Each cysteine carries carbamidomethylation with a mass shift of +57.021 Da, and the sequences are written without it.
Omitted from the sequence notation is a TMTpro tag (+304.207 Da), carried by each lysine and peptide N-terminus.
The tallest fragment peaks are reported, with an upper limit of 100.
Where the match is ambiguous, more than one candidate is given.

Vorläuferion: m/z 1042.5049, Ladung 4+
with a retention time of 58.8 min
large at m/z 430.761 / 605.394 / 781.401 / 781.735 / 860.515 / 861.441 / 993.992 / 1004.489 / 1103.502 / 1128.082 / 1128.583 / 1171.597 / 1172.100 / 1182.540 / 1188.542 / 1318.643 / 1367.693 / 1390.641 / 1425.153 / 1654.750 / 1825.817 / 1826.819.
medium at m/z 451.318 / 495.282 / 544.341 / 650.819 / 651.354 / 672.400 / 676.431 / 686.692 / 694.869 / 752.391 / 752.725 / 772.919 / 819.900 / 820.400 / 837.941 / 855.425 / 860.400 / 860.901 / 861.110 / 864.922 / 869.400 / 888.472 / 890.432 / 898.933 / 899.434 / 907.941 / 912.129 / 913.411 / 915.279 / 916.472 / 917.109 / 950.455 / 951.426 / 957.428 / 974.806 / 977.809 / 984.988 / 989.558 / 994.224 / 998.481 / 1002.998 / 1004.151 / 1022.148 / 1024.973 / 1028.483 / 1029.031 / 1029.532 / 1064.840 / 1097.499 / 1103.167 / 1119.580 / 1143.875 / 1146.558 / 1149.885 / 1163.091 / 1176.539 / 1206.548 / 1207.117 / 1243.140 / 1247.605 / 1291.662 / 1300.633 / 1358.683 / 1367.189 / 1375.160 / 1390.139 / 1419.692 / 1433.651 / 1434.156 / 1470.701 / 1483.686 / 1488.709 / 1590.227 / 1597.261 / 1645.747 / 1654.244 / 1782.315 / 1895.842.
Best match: PAAQSEEETATS(ph)PAASPTPQSAERSPSQEPSAPGK, 98%
Chemical formula: C159[13C]14H279N44[15N]4O68P; Calculated mass: 4165.9938 Da; Intensity explained: 59%; Cleavages seen: 21 of 34; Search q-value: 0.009; Protein match: Eukaryotic translation initiation factor 3 subunit B (Eif3b, Q8JZQ9); Residues: 64-98; Residues the ladder does not order: P1-A3, S5-E6, P13-A14, P17-T18, P19-Q20, S21-E23, P26-Q28, P30-S31, P33-G34
Explained peaks:
ion	m/z
y3	605.394
y6	860.515
y19++ isotope	1128.583
y20++ isotope	1172.100
y20+++ isotope	781.735
y19++	1128.082
y23+++ isotope	861.441
b10	1318.643
y20++	1171.597
b25-NH3++	1425.153
b15 isotope	1826.819
y20+++	781.401
y6++	430.761
b24++ isotope	1390.641
b15	1825.817
b12-H3PO4	1488.709
y17++ isotope	1029.532
b11	1419.692
y23+++	861.110
y19+++ isotope	752.725
b25++ isotope	1434.156
b9	1247.605
b4	672.400
y17++	1029.031
y10++	651.354
b8	1146.558
y7	989.558
y21++	1207.117
b6	888.472
y4	676.431
y11++	694.869
b24++	1390.139
b29++	1654.244
y12++	772.919
y19+++	752.391
y25+++	950.455
y7++	495.282
y15++	916.472
b25++	1433.651
y1	451.318
b3	544.341
b29-NH3++	1645.747
y20-NH3++	1163.091
b10-H2O	1300.633

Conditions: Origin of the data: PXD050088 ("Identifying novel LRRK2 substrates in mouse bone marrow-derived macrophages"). The sample was prepared from Mus musculus. Digestion was done with trypsin. Acquisition details: instrument Orbitrap Eclipse, fragmentation CID.